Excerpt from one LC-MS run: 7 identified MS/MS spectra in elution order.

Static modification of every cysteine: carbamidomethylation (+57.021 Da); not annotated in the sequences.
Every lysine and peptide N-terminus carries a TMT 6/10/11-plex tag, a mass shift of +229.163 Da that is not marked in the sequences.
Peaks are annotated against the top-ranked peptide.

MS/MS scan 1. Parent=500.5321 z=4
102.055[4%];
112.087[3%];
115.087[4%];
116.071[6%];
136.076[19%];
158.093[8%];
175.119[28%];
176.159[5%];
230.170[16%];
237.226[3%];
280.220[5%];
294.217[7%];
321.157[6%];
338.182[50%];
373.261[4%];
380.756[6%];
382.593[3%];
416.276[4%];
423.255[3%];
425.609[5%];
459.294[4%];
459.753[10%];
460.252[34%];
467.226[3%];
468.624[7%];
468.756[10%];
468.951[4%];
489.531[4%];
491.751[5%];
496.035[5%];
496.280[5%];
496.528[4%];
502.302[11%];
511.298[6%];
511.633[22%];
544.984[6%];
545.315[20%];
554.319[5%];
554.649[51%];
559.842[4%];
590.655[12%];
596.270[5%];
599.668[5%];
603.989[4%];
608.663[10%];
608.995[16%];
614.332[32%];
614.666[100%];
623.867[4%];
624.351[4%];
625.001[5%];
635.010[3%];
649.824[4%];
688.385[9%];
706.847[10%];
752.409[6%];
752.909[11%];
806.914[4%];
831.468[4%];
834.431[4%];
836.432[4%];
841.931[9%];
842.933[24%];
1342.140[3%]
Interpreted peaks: 175.12 [y1 +R], 338.18 [y2 +Y], 467.23 [y3 +E], 596.27 [y4 +E], 649.82 [y8++], 706.85 [y9++ +N], 294.22 [b1++ +K], 382.59 [b4+++ +NSK], 425.61 [b5+++ +E], 468.62 [b6+++ +E], 511.63 [b7+++ +E], 831.47 [b8++ +E], 554.65 [b8+++], 609.00 [b9+++ +Y], 158.09 [y1-NH3], 321.16 [y2-NH3], 496.04 [precursor-H2O++++], 496.28 [precursor-NH3++++], 688.39 [int. NSKE], 102.06 [imm E], 112.09 [imm R-NH3], 136.08 [imm Y], 230.17 [cleaved tag], 496.53 [precursor-NH3++++ 13C]
Sequences that fit:
- KNSKEEEEYR, 0.99
Modifications: only the fixed ones
Chemical formula: C78[13C]12H146N19[15N]3O28
Cleavages seen: 8 of 9

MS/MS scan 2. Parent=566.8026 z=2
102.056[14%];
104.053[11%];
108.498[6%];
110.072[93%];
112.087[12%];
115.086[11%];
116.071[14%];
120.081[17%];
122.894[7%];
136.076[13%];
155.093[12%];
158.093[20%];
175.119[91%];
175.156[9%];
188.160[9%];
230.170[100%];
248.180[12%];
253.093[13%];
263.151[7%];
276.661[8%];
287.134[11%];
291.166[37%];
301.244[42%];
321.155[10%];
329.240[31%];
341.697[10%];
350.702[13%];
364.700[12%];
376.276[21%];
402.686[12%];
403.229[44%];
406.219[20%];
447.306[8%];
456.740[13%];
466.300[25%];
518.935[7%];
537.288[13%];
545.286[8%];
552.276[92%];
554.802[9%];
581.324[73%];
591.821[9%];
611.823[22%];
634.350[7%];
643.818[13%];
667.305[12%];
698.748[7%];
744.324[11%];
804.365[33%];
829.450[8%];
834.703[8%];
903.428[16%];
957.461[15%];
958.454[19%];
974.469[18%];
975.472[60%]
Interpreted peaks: 175.12 [y1 +R], 552.28 [y4 +FTE], 667.31 [y5 +D], 804.37 [y6 +H], 402.69 [y6++], 329.24 [b1 +V], 466.30 [b2 +H], 581.32 [b3 +D], 364.70 [b4++ +F], 829.45 [b5 +T], 158.09 [y1-NH3], 287.13 [y2-NH3], 406.22 [b5-H2O++], 301.24 [a1], 253.09 [int. HD], 102.06 [imm E], 110.07 [imm H], 112.09 [imm R-NH3], 120.08 [imm F], 230.17 [cleaved tag]
Sequences that fit:
- VHDFTER, 0.99
Modifications: only the fixed ones
Chemical formula: C47[13C]4H78N13[15N]O15
Cleavages seen: 6 of 6

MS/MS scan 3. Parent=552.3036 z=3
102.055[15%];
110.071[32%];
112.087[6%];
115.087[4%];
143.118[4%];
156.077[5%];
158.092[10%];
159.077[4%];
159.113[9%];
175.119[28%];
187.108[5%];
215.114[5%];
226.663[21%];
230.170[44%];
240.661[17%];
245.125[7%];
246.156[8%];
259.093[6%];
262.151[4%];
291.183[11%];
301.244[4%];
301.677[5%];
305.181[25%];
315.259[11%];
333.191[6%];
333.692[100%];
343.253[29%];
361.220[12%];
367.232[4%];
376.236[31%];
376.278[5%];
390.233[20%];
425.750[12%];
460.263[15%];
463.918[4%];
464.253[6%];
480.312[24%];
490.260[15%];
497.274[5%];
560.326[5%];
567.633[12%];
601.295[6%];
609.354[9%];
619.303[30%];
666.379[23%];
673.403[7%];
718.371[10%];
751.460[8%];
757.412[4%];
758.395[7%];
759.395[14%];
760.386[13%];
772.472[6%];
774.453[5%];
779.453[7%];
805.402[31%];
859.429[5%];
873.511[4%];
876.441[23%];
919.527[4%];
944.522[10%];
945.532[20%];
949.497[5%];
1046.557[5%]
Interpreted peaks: 175.12 [y1 +R], 262.15 [y2 +S], 361.22 [y3 +V], 490.26 [y4 +E], 619.30 [y5 +E], 718.37 [y6 +V], 805.40 [y7 +S], 876.44 [y8 +A], 343.25 [b1 +L], 480.31 [b2 +H], 240.66 [b2++], 609.35 [b3 +E], 305.18 [b3++], 666.38 [b4 +G], 333.69 [b4++], 779.45 [b5 +L], 390.23 [b5++], 425.75 [b6++ +A], 158.09 [y1-NH3], 245.13 [y2-NH3], 601.30 [y5-H2O], 460.26 [b7-H2O++], 315.26 [a1], 751.46 [a5], 159.08 [int. AS], 159.11 [int. SV-CO], 187.11 [int. SV], 259.09 [int. EE], 102.06 [imm E], 110.07 [imm H], 112.09 [imm R-NH3], 230.17 [cleaved tag]
Sequences that fit:
- LHEGLASVEEVSR, 0.99
Modifications: only the fixed ones
Chemical formula: C68[13C]4H120N19[15N]O24
Cleavages seen: 12 of 12

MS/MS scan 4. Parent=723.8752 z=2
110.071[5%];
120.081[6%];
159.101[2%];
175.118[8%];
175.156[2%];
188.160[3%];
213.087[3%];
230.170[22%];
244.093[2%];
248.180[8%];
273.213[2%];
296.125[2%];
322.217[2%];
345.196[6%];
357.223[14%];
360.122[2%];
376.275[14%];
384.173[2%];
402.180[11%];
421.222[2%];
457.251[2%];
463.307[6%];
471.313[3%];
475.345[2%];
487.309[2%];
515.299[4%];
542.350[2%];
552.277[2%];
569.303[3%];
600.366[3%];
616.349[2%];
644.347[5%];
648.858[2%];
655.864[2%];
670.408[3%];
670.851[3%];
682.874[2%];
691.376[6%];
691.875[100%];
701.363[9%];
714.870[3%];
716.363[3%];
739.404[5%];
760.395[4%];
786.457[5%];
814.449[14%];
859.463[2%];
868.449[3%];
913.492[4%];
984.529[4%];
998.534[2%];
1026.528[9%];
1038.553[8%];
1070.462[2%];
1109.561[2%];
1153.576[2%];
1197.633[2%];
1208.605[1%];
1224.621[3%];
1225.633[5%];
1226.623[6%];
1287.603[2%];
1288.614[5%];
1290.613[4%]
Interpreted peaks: 175.12 [y1 +R], 421.22 [y3 +M[Oxidation]V], 345.20 [b1 +D], 515.30 [b3 +GL], 644.35 [b4 +E], 701.36 [b5 +G], 814.45 [b6 +L], 1026.53 [b8 +PD], 357.22 [y3-CH4SO], 569.30 [y5-CH4SO], 739.40 [y7-CH4SO], 868.45 [y8-CH4SO], 1038.55 [y10-CH4SO], 1109.56 [b9-CH4SO], 487.31 [a3], 616.35 [a4], 786.46 [a6], 998.53 [a8], 691.88 [precursor-CH4SO++], 714.87 [precursor-H2O++], 230.17 [cleaved tag]
Sequences that fit:
- DGLEGLPDM[Oxidation]VR, 0.99
Modifications: oxidation on M9
Chemical formula: C58[13C]4H104N15[15N]O21S
Cleavages seen: 7 of 10
Probably co-isolated: LQAQQDAVNIVCHSK [z=3] - 376.28 [y1], 463.31 [y2], 471.31 [b2], 542.35 [b3], 600.37 [y3], 670.41 [b4], 760.40 [y4], 859.46 [y5], 913.49 [b6], 984.53 [b7], 1197.63 [b9]

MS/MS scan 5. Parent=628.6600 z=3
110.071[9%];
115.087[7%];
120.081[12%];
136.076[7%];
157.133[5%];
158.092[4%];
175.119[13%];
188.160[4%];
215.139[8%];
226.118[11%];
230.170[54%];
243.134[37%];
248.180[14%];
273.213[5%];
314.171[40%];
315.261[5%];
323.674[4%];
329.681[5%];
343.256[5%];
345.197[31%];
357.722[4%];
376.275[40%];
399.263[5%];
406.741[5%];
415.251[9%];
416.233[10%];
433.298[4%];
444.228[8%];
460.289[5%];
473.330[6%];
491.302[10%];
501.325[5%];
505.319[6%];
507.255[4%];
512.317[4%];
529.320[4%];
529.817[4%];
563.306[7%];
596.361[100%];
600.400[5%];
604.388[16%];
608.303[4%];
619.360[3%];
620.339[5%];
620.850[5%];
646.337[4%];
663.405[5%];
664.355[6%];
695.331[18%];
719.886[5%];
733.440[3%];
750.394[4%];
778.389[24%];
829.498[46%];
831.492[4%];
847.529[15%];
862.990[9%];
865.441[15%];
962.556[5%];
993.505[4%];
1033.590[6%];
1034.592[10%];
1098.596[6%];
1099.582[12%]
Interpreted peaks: 175.12 [y1 +R], 507.26 [y5], 608.30 [y6 +T], 695.33 [y7 +S], 865.44 [y9 +GI], 993.51 [y10 +Q], 416.23 [b2 +GE], 563.31 [b3 +F], 664.36 [b4 +T], 778.39 [b5 +N], 158.09 [y1-NH3], 646.34 [b4-H2O], 120.08 [imm F], 230.17 [cleaved tag]
Sequences that fit:
- GEFTNLQGISTSSTGR, 0.99
Modifications: only the fixed ones
Chemical formula: C76[13C]4H131N22[15N]O29
Cleavages seen: 10 of 15

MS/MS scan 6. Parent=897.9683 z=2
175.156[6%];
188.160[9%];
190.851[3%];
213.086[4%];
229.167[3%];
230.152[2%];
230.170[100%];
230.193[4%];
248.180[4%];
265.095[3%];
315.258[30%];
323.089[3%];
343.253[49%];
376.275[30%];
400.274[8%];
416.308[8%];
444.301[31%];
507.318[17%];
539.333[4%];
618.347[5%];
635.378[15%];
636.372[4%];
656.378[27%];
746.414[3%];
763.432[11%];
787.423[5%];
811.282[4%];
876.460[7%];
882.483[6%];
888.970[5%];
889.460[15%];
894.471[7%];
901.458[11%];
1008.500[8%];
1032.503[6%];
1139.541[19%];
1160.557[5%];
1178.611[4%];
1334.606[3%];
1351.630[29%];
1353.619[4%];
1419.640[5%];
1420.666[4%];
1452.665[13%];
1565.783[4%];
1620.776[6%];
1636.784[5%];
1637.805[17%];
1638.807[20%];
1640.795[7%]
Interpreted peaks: 376.28 [y1 +K], 507.32 [y2 +M], 635.38 [y3 +Q], 763.43 [y4 +Q], 894.47 [y5 +M], 1008.50 [y6 +N], 1139.54 [y7 +M], 1351.63 [y9 +PD], 1452.67 [y10 +T], 343.25 [b1 +I], 444.30 [b2 +T], 656.38 [b4 +PD], 787.42 [b5 +M], 901.46 [b6 +N], 1032.50 [b7 +M], 1160.56 [b8 +Q], 1419.64 [b10 +QM], 618.35 [y3-NH3], 746.41 [y4-NH3], 1334.61 [y9-NH3], 315.26 [a1], 416.31 [a2], 888.97 [precursor-H2O++], 889.46 [precursor-NH3++], 213.09 [int. PD], 230.17 [cleaved tag]
Sequences that fit:
- ITPDMNMQQMK, 0.99
Modifications: only the fixed ones
Chemical formula: C70[13C]8H133N17[15N]2O22S3
Cleavages seen: 9 of 10

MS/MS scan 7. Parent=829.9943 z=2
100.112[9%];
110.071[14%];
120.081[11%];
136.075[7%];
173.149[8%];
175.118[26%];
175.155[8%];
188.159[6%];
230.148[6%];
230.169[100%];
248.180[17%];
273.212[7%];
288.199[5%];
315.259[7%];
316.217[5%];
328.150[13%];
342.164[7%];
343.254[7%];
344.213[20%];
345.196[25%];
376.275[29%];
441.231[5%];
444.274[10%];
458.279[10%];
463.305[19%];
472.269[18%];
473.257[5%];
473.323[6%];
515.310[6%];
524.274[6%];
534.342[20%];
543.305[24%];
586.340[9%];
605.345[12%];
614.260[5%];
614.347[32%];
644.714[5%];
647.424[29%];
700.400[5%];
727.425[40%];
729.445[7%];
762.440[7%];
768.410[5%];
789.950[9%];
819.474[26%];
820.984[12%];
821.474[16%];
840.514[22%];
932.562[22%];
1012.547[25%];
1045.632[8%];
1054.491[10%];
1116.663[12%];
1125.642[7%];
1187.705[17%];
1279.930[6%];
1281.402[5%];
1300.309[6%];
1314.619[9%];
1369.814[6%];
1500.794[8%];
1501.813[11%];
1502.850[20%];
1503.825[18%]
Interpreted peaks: 376.28 [y1 +K], 463.31 [y2 +S], 534.34 [y3 +A], 647.42 [y4 +I], 762.44 [y5 +D], 819.47 [y6 +G], 932.56 [y7 +L], 1045.63 [y8 +L], 1116.66 [y9 +A], 1187.71 [y10 +A], 344.21 [b1 +N], 472.27 [b2 +Q], 543.31 [b3 +A], 614.35 [b4 +A], 727.43 [b5 +L], 840.51 [b6 +L], 1012.55 [b8 +GD], 1125.64 [b9 +I], 316.22 [a1], 444.27 [a2], 515.31 [a3], 820.98 [precursor-H2O++], 821.47 [precursor-NH3++], 230.17 [cleaved tag]
Sequences that fit:
- NQAALLGDIASK, 0.99
Modifications: only the fixed ones
Chemical formula: C67[13C]8H129N17[15N]2O22
Cleavages seen: 11 of 11

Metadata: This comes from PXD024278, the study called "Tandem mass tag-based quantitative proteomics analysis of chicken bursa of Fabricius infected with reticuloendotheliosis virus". Species: Gallus gallus. The sample: strain: specific-pathogen-free chicken; material: bursa of Fabricius; fraction: 5. Enzymatic digestion was performed using trypsin. Precursors were fragmented using HCD; instrument: Q Exactive Plus.